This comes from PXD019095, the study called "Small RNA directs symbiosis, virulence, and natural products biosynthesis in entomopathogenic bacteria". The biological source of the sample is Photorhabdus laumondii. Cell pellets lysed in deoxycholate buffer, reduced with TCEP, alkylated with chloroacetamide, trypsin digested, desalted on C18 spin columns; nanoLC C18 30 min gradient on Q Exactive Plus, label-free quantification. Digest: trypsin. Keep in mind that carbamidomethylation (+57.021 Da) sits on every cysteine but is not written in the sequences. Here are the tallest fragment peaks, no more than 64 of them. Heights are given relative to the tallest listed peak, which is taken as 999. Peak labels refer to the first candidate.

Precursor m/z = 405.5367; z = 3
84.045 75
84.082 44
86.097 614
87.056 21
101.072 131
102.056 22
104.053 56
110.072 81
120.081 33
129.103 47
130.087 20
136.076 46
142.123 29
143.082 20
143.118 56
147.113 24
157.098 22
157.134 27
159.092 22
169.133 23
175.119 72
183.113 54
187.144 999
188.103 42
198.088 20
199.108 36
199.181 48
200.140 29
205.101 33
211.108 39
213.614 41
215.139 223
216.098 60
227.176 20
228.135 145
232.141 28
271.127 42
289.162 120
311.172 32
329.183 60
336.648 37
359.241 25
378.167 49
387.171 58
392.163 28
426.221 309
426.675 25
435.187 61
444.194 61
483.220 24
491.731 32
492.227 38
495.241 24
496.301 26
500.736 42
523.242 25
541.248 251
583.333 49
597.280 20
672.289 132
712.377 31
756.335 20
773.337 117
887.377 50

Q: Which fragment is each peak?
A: 86.097 (imm L/I); 87.056 (imm N); 104.053 (imm M); 110.072 (imm H); 175.119 (y1); 187.144 (a2); 188.103 (internal NT-CO); 198.088 (internal NT-H2O); 199.181 (internal LL-CO); 200.140 (internal LN-CO); 205.101 (y4-NH3²⁺); 213.614 (y4²⁺); 215.139 (b2); 216.098 (internal NT); 227.176 (internal LL); 228.135 (internal LN); 232.141 (y2); 271.127 (y5²⁺); 289.162 (y3); 311.172 (internal LNT-H2O); 329.183 (internal LNT); 336.648 (y6²⁺); 378.167 (y7-H2O²⁺); 387.171 (y7²⁺); 426.221 (y4); 435.187 (y8-H2O²⁺); 444.194 (y8²⁺); 491.731 (y9-H2O²⁺); 492.227 (y9-H2O²⁺ iso1); 500.736 (y9²⁺); 541.248 (y5); 672.289 (y6); 773.337 (y7); 887.377 (y8)

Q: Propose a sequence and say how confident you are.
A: TLLNTMN(+0.98)HGGR
Confidence in the match: 0.99